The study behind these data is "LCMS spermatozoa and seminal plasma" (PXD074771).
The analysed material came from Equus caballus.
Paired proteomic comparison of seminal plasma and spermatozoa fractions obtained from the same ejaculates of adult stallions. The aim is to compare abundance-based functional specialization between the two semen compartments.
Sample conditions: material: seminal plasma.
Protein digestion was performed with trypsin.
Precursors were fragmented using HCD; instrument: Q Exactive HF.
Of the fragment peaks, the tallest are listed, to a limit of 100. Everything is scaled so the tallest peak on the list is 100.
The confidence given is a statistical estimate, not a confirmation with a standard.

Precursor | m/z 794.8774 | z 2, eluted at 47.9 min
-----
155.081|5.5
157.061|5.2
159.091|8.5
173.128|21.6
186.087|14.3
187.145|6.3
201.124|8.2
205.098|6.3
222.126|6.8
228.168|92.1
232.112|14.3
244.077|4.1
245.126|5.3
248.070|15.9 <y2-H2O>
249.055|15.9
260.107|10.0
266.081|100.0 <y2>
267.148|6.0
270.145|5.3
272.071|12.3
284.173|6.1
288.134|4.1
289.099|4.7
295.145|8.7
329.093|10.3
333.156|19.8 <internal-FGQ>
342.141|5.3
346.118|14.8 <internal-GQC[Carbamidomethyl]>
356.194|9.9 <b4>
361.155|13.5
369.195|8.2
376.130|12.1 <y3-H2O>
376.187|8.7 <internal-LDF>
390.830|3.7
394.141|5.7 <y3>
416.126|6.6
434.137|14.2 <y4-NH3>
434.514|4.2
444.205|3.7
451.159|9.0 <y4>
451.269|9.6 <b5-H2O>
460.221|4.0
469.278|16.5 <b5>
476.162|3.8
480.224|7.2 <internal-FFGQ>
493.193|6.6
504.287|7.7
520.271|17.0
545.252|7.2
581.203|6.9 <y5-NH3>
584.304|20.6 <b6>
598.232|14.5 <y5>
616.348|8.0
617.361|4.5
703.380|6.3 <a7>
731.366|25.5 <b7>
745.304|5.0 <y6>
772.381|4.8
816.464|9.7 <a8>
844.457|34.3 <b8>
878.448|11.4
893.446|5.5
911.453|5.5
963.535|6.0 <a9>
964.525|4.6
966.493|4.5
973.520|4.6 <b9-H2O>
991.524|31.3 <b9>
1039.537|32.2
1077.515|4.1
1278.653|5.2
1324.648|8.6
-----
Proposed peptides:
#1 [Delta:H(2)C(2)]-SGGKLDFLFFGQC[Carbamidomethyl]S, probability 85%
Bonds covered: 9 of 13; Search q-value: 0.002; Residues the ladder does not order: S1-K4, C13-S14